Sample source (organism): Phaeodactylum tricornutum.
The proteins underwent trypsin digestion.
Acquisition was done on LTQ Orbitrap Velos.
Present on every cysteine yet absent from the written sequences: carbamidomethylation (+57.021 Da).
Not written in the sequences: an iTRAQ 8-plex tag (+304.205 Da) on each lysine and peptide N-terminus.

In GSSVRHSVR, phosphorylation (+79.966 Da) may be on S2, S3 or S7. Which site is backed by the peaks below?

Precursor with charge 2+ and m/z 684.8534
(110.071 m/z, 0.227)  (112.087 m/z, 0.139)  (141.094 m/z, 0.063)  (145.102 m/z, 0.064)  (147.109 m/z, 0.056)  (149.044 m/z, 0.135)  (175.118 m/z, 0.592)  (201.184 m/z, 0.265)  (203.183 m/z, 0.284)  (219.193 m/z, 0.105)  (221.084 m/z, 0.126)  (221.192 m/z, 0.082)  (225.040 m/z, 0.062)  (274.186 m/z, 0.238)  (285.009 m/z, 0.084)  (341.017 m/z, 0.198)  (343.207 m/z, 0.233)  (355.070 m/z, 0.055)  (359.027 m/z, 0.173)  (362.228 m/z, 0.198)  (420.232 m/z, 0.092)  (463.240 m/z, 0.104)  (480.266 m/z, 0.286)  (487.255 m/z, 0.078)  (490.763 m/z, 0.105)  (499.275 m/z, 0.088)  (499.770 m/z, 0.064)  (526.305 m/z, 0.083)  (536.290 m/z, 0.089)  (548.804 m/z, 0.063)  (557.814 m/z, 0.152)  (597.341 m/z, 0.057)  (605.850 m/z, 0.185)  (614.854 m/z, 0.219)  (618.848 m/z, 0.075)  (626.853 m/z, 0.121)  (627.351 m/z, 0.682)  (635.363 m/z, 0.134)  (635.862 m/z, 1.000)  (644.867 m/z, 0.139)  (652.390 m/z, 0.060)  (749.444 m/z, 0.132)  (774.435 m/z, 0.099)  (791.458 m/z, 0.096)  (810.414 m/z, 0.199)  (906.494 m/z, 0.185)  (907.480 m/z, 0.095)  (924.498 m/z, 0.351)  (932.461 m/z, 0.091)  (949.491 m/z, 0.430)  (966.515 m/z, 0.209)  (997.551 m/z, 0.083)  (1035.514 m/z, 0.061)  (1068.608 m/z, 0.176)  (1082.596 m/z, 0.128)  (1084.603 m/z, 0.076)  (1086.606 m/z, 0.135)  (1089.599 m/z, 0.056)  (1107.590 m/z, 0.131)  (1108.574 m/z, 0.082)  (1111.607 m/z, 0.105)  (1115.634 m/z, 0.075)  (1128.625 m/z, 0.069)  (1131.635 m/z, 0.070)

Putting the modification on S7 matches b3 at 536.290, b4 at 635.363 and b5 at 791.458; putting it on S3 does not. When tested against b3 at 536.290, b4 at 635.363 and b5 at 791.458, the placement at S7 holds and the placement at S2 does not. With the modification at S7, the peptide reads GSSVRHS(+79.97)VR.

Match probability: 0.99
Annotated peaks: {"110.071": "imm. H", "112.087": "imm. R-NH3", "175.118": "y1", "274.186": "y2", "343.207": "y3-H3PO4", "362.228": "b1", "480.266": "y4-H3PO4", "499.275": "b7-H3PO4²⁺", "536.290": "b3", "548.804": "b8-H3PO4²⁺", "635.363": "b4", "635.862": "precursor-H3PO4²⁺", "774.435": "b5-NH3", "791.458": "b5", "997.551": "b7-H3PO4"}